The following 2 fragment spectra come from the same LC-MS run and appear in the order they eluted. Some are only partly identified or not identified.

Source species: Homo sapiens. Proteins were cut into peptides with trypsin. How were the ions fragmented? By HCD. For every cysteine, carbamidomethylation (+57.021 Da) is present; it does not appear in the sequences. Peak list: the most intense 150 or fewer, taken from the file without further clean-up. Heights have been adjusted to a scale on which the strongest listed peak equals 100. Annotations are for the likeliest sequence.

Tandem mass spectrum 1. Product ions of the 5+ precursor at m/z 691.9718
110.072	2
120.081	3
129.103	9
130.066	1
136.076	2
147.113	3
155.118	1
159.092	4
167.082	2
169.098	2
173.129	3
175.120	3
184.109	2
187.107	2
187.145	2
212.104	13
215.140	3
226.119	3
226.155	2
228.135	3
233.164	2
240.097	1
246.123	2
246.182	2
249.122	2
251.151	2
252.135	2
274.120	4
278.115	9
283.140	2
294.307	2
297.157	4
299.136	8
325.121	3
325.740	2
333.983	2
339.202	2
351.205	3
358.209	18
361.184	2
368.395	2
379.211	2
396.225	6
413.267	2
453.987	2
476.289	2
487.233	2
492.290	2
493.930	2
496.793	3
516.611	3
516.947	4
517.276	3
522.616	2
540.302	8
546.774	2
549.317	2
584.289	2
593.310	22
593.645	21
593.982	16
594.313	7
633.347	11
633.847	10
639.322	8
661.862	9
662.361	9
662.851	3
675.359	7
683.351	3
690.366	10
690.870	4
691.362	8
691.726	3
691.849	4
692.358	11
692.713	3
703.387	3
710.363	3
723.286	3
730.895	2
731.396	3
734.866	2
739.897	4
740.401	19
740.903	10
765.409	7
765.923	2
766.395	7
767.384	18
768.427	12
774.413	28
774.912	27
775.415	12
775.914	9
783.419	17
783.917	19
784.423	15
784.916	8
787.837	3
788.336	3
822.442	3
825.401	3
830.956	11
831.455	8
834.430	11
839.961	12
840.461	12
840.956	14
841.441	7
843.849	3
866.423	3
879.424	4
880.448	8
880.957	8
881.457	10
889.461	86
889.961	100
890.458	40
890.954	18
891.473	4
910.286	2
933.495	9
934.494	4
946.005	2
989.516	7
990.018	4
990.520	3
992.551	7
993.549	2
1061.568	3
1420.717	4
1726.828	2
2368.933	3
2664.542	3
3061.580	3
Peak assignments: 110.072 (imm H), 120.081 (imm F), 129.103 (y1-H2O), 147.113 (y1), 159.092 (imm W), 169.098 (int(VS-H2O)), 184.109 (int(PN-CO)), 187.107 (int(VS)), 212.104 (int(PN)), 226.155 (b2), 228.135 (int(VGA)), 246.123 (int(SW-CO)), 274.120 (int(SW)), 283.140 (y5-NH3²⁺), 299.136 (int(PNS)), 358.209 (y3), 493.930 (y14³⁺), 496.793 (b9²⁺), 522.616 (b15³⁺), 540.302 (b10²⁺), 593.310 (y17³⁺), 593.645 (y17³⁺+i), 593.982 (y17³⁺+2i), 594.313 (y17³⁺+3i), 633.347 (b11²⁺), 633.847 (b11²⁺+i), 639.322 (y6), 661.862 (b12²⁺), 662.361 (b12²⁺+i), 683.351 (y13-NH3²⁺), 690.366 (b13²⁺), 690.870 (b13²⁺+i), 710.363 (y7), 730.895 (b14-H2O²⁺), 731.396 (b14-NH3²⁺), 739.897 (b14²⁺), 740.401 (y14²⁺), 740.903 (y14²⁺+i), 767.384 (y8), 774.413 (b15-H2O²⁺), 774.912 (b15-H2O²⁺+i), 775.415 (b15-H2O²⁺+2i), 775.914 (b15-H2O²⁺+3i), 783.419 (b15²⁺), 783.917 (y15²⁺), 784.423 (y15²⁺+i), 830.956 (b16-H2O²⁺), 831.455 (b16-H2O²⁺+i), 839.961 (b16²⁺), 840.461 (b16²⁺+i), 840.956 (b16²⁺+2i), 880.448 (y17-H2O²⁺), 880.957 (y17-H2O²⁺+i), 881.457 (y17-H2O²⁺+2i), 889.461 (y17²⁺), 889.961 (y17²⁺+i), 890.458 (y17²⁺+2i), 890.954 (y17²⁺+3i), 946.005 (y18²⁺), 989.516 (y19²⁺), 990.018 (y19²⁺+i), 990.520 (y19²⁺+2i), 1061.568 (y11-H2O)
Best match: KPVKHTAMVSWGGVSIPNSPFRVNVGAGSHPNK
ID confidence: 0.99
Other contenders: none
Mass error: +5.3 ppm
Measured neutral mass: 3454.823 Da

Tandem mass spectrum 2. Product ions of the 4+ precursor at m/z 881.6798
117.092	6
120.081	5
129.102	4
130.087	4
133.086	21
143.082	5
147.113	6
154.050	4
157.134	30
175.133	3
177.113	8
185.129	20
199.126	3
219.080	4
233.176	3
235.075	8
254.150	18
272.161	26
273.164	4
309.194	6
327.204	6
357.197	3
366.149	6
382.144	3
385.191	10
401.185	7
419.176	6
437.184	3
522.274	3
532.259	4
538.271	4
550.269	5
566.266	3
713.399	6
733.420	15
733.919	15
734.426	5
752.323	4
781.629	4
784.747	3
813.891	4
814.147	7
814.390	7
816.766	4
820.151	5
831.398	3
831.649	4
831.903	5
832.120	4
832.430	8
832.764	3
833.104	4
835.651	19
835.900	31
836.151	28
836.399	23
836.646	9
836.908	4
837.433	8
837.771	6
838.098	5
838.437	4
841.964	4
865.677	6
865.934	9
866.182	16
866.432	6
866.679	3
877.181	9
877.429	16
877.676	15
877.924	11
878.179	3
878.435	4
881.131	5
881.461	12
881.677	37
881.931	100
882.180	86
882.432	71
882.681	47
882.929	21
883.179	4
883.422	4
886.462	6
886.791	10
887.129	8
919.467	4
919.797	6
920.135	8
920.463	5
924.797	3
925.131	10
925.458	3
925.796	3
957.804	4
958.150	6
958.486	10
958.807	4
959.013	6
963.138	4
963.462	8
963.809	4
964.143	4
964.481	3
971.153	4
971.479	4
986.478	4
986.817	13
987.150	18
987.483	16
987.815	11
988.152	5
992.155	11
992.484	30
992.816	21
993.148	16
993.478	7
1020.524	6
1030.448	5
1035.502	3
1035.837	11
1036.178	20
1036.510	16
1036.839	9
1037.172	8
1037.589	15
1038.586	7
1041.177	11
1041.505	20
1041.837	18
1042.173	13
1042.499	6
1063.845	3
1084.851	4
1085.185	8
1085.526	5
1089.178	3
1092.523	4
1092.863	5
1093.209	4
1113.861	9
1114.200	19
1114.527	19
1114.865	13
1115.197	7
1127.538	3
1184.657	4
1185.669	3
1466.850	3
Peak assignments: 120.081 (imm F), 129.102 (y1-H2O), 130.087 (y1-NH3), 147.113 (y1), 157.134 (a2), 185.129 (b2), 254.150 (b3-H2O), 272.161 (b3), 273.164 (b3+i), 357.197 (y8²⁺), 366.149 (int(SMF)), 382.144 (int(SFM(ox))), 385.191 (b4-H2O), 522.274 (a5), 532.259 (b5-H2O), 550.269 (b5), 713.399 (y8), 733.420 (y15²⁺), 733.919 (y15²⁺+i), 734.426 (y15²⁺+2i), 752.323 (b7), 813.891 (y30⁴⁺), 814.147 (y30⁴⁺+i), 835.651 (y31⁴⁺), 835.900 (y31⁴⁺+i), 836.151 (y31⁴⁺+2i), 836.399 (y31⁴⁺+3i), 837.433 (y24³⁺), 837.771 (y24³⁺+i), 838.098 (y24³⁺+2i), 838.437 (y24³⁺+3i), 865.677 (prec-CH4SO⁴⁺), 865.934 (prec-CH4SO⁴⁺+i), 866.182 (prec-CH4SO⁴⁺+2i), 866.432 (prec-CH4SO⁴⁺+3i), 877.181 (prec-H2O⁴⁺), 877.429 (prec-NH3⁴⁺), 877.676 (prec-NH3⁴⁺+i), 877.924 (prec-NH3⁴⁺+2i), 878.179 (prec-NH3⁴⁺+3i), 881.677 (prec⁴⁺), 881.931 (prec⁴⁺+i), 882.180 (prec⁴⁺+2i), 882.432 (prec⁴⁺+3i), 886.462 (y25³⁺), 886.791 (y25³⁺+i), 887.129 (y25³⁺+2i), 924.797 (y26³⁺), 925.131 (y26³⁺+i), 925.458 (y26³⁺+2i), 925.796 (y26³⁺+3i), 963.138 (y27³⁺), 992.155 (y28³⁺), 992.484 (y28³⁺+i), 992.816 (y28³⁺+2i), 993.148 (y28³⁺+3i), 1037.589 (y11), 1038.586 (y11+i), 1041.177 (y29³⁺), 1041.505 (y29³⁺+i), 1041.837 (y29³⁺+2i), 1042.173 (y29³⁺+3i), 1084.851 (y30³⁺), 1085.185 (y30³⁺+i), 1085.526 (y30³⁺+2i), 1113.861 (y31³⁺), 1114.200 (y31³⁺+i), 1114.527 (y31³⁺+2i), 1114.865 (y31³⁺+3i), 1184.657 (y12), 1185.669 (y12+i)
Best match: ALSMFSDDFGSFM(ox)RPHSEPLAFPARPGGAGNIK
ID confidence: 0.80
Other contenders: ALSM(ox)FSDDFGSFMRPHSEPLAFPARPGGAGNIK (prob. 0.10)
Measured neutral mass: 3522.690 Da